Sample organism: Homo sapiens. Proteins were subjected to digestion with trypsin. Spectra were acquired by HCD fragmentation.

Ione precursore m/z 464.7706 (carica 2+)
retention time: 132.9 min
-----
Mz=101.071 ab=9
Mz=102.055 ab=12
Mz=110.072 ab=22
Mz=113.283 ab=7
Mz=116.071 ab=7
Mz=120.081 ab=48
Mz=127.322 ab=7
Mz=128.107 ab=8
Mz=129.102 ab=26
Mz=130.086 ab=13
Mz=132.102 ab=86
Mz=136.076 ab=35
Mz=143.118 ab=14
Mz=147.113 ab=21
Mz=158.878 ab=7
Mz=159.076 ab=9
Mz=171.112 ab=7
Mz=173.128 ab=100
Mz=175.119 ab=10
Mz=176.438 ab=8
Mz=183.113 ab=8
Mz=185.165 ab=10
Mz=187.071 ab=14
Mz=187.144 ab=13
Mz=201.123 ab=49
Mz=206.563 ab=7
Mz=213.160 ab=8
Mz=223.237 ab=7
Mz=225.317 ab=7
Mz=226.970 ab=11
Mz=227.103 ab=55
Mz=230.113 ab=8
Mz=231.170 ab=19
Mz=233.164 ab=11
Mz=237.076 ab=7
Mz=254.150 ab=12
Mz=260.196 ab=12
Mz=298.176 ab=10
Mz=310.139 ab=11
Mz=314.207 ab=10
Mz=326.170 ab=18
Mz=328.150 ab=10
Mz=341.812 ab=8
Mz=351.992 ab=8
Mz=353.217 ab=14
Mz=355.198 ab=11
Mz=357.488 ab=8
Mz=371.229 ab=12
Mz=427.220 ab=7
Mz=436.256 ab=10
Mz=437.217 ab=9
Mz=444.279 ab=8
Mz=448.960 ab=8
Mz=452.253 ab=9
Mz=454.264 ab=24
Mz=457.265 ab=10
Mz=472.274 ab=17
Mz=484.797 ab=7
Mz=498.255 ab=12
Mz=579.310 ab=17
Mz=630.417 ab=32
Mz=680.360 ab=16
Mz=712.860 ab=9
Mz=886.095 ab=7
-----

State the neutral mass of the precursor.
(m/z − 1.00728) × 2 = 927.527 Da.

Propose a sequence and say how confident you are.
#1 TVLGTPEVL | almost certain

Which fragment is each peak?
E immonium (102.055); y1 (132.102); a2 (173.128); b2-H2O (183.113); b2 (201.123); y2-H2O (213.160); y2 (231.170); int. TPE-H2O (310.139); b3 (314.207); int. PEV (326.170); int. TPE (328.150); b4-H2O (353.217); b4 (371.229); int. TPEV (427.220); a5 (444.279); b5-H2O (454.264); y4 (457.265); b5 (472.274); b7-H2O (680.360)

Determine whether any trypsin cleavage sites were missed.
Zero missed sites.

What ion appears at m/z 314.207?
Ion: b3. m/z: 314.207. Corresponds to the first 3 residues (TVL), charge 1+.

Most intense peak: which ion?
m/z 173.128 represents a2, namely the first 2 residues (TV), charge 1+, minus CO.